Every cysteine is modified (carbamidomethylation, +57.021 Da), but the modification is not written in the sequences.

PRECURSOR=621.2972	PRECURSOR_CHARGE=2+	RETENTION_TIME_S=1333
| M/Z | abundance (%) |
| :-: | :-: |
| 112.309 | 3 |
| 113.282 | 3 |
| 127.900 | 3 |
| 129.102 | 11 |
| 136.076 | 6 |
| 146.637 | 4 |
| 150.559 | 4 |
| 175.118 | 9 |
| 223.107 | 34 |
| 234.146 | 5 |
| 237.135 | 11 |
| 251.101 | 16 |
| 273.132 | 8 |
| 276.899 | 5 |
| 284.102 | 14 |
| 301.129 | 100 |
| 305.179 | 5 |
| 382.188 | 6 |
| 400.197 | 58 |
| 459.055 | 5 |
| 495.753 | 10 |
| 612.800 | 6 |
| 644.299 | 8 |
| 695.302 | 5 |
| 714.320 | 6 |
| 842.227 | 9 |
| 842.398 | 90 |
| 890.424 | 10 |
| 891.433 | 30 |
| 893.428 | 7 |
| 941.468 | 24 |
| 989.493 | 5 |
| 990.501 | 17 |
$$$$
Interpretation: YHVPTHSDASK
Confidence in the match: near certain, 99%
Elemental formula: C54H80N16O18
Monoisotopic mass: 1240.5836 Da
Precursor error: -3.1 ppm
Species: Homo sapiens
Measured neutral mass: 1240.580 Da
Termini: one end was not made by the enzyme
Residues whose order the peaks leave open: Y1-H2, P4-T5, H6-D8, S10-K11
Peak assignments:
| m/z | ion |
|---|---|
| 234.146 | y2 |
| 305.179 | y3 |
| 644.299 | y6 |
| 842.398 | y8 |
| 941.468 | y9 |
| 301.129 | b2 |
| 400.197 | b3 |
| 129.102 | y1-H2O |
| 382.188 | b3-H2O |
| 273.132 | a2 |
| 237.135 | internal HV |
| 136.076 | imm Y |

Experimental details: The sample was taken from Homo sapiens. Experimental condition: material: retinal pigment epithelium, organelle-enriched fraction; clinical group: early AMD (Minnesota Grading System stage 2). Digest: trypsin. Instrument = Orbitrap Fusion Lumos.